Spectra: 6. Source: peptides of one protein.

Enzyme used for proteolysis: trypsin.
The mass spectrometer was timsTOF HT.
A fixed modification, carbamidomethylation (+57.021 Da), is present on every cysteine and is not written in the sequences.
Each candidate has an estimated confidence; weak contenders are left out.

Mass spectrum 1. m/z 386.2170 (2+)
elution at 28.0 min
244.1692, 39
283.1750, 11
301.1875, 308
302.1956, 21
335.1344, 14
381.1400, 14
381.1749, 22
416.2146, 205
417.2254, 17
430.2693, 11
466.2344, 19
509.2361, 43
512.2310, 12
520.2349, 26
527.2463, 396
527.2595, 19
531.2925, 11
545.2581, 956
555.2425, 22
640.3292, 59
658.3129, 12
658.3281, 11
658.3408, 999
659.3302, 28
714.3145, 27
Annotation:
y2: 244.1692
y3: 301.1875
y4: 416.2146
y5: 545.2581
y6: 658.3408
y3-H2O: 283.1750
y5-H2O: 527.2463
y6-H2O: 640.3292
Putative peptide: LIEDGPK, probability 0.99

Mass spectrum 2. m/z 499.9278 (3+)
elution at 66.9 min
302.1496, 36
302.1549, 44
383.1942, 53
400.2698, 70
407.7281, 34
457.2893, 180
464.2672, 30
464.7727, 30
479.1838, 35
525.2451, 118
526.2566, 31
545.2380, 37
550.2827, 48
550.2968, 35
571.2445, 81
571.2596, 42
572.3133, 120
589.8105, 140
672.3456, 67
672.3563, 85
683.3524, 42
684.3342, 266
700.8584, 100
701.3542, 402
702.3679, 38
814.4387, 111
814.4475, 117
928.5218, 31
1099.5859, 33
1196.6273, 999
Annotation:
y3: 400.2698
y4: 457.2893
y5: 572.3133
y6: 701.3542
y7: 814.4387
y7 2+: 407.7281
y8 2+: 464.2672
y10: 1099.5859
y10 2+: 550.2968
y11: 1196.6273
y12 2+: 672.3563
y13 2+: 700.8584
b3: 302.1496
b6: 571.2445
b7: 684.3342
y6-H2O: 683.3524
y11-H2O 2+: 589.8105
PGDL internal: 383.1942
y8 2+ M+1: 464.7727
Putative peptide: PGFPGDLIEDGPKR, probability 0.99

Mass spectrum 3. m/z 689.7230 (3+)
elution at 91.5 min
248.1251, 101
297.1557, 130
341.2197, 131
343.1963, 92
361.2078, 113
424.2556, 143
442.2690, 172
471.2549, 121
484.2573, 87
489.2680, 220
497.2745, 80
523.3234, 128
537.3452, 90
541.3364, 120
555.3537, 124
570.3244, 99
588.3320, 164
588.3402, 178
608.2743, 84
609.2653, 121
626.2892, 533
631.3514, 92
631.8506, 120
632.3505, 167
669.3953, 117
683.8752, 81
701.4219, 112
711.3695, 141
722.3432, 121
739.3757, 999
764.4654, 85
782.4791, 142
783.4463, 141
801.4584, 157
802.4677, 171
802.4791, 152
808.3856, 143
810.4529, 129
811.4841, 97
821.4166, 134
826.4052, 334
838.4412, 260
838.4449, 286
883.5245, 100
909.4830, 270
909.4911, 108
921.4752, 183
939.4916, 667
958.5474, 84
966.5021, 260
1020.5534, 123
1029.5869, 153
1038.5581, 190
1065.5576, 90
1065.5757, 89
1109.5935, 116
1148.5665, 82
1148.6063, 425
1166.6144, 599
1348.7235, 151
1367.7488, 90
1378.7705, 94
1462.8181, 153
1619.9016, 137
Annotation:
y2: 248.1251
y3: 361.2078
y4: 489.2680
y5: 588.3320
y6: 701.4219
y7: 802.4677
y9: 958.5474
y10: 1029.5869
b5: 497.2745
b9: 826.4052
b10: 939.4916
b11: 1038.5581
b12: 1109.5935
b13: 1166.6144
y3-H2O: 343.1963
y4-H2O: 471.2549
y5-H2O: 570.3244
y8-H2O: 883.5245
b9-H2O: 808.3856
b10-H2O: 921.4752
b11-H2O: 1020.5534
b13-H2O: 1148.6063
b15-H2O: 1348.7235
PAQ internal: 297.1557
IVQ internal: 341.2197
TIVQ internal: 442.2690
Putative peptide: SLPAQSAGNLVAGVTIVQLTQ, probability 0.99

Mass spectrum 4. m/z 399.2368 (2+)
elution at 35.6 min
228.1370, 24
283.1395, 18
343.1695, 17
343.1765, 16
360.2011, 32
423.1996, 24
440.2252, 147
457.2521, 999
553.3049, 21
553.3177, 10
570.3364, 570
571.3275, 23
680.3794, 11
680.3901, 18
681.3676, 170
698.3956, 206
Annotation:
y3: 360.2011
y4: 457.2521
y5: 570.3364
y6: 698.3956
b2: 228.1370
y3-NH3: 343.1695
y4-NH3: 440.2252
y5-NH3: 553.3049
y6-NH3: 681.3676
PNA internal: 283.1395
Putative peptide: VQIPNAR, probability 0.99

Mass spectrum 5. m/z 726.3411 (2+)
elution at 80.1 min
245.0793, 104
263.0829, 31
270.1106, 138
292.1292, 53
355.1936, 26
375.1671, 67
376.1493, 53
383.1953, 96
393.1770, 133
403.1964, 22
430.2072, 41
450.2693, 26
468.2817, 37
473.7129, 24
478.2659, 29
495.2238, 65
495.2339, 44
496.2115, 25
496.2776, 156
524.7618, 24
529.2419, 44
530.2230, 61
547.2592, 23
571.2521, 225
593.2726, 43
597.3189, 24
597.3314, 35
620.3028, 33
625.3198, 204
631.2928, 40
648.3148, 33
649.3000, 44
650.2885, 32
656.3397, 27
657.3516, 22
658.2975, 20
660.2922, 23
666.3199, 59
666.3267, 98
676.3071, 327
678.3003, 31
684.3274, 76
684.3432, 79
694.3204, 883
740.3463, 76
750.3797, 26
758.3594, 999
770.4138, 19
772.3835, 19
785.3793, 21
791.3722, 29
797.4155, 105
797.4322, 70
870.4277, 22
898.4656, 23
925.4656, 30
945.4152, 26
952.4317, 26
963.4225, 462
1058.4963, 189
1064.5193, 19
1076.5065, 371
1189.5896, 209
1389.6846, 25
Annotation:
y7: 758.3594
b2: 292.1292
b3: 393.1770
b6: 694.3204
b7: 791.3722
b9: 963.4225
b10: 1076.5065
b11: 1189.5896
y2-H2O: 245.0793
y7-H2O: 740.3463
b3-H2O: 375.1671
b3-NH3: 376.1493
b5-H2O: 529.2419
b5-NH3: 530.2230
b6-H2O: 676.3071
b9-H2O: 945.4152
b10-H2O: 1058.4963
a6: 666.3267
PGD internal: 270.1106
PGDL internal: 383.1953
TPGF internal: 403.1964
PGDLI internal: 496.2776
PGFPGD internal: 571.2521
PGDLIE internal: 625.3198
Putative peptide: QYTPGFPGDLIED, probability 0.99

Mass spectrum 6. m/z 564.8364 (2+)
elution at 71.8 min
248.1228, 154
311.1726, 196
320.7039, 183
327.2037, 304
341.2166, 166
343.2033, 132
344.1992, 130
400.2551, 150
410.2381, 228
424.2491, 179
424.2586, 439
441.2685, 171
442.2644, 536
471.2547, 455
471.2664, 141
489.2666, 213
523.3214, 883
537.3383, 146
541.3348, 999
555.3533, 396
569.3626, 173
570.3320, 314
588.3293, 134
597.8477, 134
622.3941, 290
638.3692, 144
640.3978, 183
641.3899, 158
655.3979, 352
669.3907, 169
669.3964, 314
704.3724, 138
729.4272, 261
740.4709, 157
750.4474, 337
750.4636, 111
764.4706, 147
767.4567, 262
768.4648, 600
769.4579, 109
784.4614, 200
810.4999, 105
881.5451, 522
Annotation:
y2: 248.1228
y4: 489.2666
y5: 588.3293
b4: 327.2037
b6: 541.3348
b7: 640.3978
b8: 768.4648
b9: 881.5451
y3-H2O: 343.2033
y4-H2O: 471.2547
y5-H2O: 570.3320
y7-H2O: 784.4614
b5-H2O: 410.2381
b6-H2O: 523.3214
b7-H2O: 622.3941
b8-H2O: 750.4474
a8: 740.4709
IVQ internal: 341.2166
TIVQ internal: 442.2644
Putative peptide: VAGVTIVQLTQ, probability 0.99

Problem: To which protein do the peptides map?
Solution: Virion protein (A0A6M4B7P5, Pseudomonas phage).

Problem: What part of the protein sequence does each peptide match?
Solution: QYTPGFPGDLIED (9-21), PGFPGDLIEDGPKR (12-25), LIEDGPK (18-24), VQIPNAR (179-185), SLPAQSAGNLVAGVTIVQLTQ (191-211), VAGVTIVQLTQ (201-211).

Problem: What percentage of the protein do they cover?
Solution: 45 of 211 residues (21%).